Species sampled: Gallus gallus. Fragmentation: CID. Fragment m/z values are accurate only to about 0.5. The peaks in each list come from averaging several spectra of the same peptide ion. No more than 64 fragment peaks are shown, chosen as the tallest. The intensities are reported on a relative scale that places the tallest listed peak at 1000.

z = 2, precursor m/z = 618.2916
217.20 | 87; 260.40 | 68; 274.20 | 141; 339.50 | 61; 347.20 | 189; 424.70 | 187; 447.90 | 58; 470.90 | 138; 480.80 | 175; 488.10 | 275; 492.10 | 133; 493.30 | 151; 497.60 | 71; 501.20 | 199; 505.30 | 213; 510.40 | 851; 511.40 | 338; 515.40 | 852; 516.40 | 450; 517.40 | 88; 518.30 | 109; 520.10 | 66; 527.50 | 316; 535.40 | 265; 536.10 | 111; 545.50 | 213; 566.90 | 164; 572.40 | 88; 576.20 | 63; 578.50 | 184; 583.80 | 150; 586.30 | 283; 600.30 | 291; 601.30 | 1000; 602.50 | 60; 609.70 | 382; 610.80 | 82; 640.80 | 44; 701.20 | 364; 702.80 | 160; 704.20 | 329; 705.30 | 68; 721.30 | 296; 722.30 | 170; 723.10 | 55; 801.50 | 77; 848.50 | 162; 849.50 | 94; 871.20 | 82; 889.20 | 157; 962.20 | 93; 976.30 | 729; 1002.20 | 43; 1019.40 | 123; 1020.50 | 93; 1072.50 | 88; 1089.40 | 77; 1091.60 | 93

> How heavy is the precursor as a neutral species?
(m/z − 1.00728) × 2 = 1234.569 Da.

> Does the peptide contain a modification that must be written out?
Yes. To report: oxidation on M5.

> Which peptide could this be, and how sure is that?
{"CIGNM[+15.9949]GEPASLK": 0.99}

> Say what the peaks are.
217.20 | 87 [b2]; 260.40 | 68 [y2]; 274.20 | 141 [b3]; 339.50 | 61 [?]; 347.20 | 189 [y3]; 424.70 | 187 [y8^2+]; 447.90 | 58 [?]; 470.90 | 138 [?]; 480.80 | 175 [?]; 488.10 | 275 [?]; 492.10 | 133 [?]; 493.30 | 151 [?]; 497.60 | 71 [?]; 501.20 | 199 [?]; 505.30 | 213 [?]; 510.40 | 851 [y10^2+]; 511.40 | 338 [?]; 515.40 | 852 [y5]; 516.40 | 450 [?]; 517.40 | 88 [?]; 518.30 | 109 [b5-NH3]; 520.10 | 66 [?]; 527.50 | 316 [?]; 535.40 | 265 [b5]; 536.10 | 111 [?]; 545.50 | 213 [?]; 566.90 | 164 [y11^2+]; 572.40 | 88 [?]; 576.20 | 63 [?]; 578.50 | 184 [?]; 583.80 | 150 [?]; 586.30 | 283 [?]; 600.30 | 291 [?]; 601.30 | 1000 [?]; 602.50 | 60 [?]; 609.70 | 382 [parent-H2O^2+]; 610.80 | 82 [?]; 640.80 | 44 [?]; 701.20 | 364 [y7]; 702.80 | 160 [?]; 704.20 | 329 [?]; 705.30 | 68 [?]; 721.30 | 296 [b7]; 722.30 | 170 [b7 isotope]; 723.10 | 55 [?]; 801.50 | 77 [b8-NH3]; 848.50 | 162 [y8]; 849.50 | 94 [y8 isotope]; 871.20 | 82 [?]; 889.20 | 157 [b9]; 962.20 | 93 [?]; 976.30 | 729 [b10]; 1002.20 | 43 [?]; 1019.40 | 123 [y10]; 1020.50 | 93 [y10 isotope]; 1072.50 | 88 [b11-NH3]; 1089.40 | 77 [b11]; 1091.60 | 93 [?]

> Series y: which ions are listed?
y2, y3, y5, y7, y8, y10 and y11.

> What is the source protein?
Vitellogenin-2 (VTG2, P02845), residues 483 to 494.

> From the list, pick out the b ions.
b2, b3, b5, b7, b9, b10 and b11.

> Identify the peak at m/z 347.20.
m/z 347.20 = y3; the last 3 residues (SLK), charge 1+.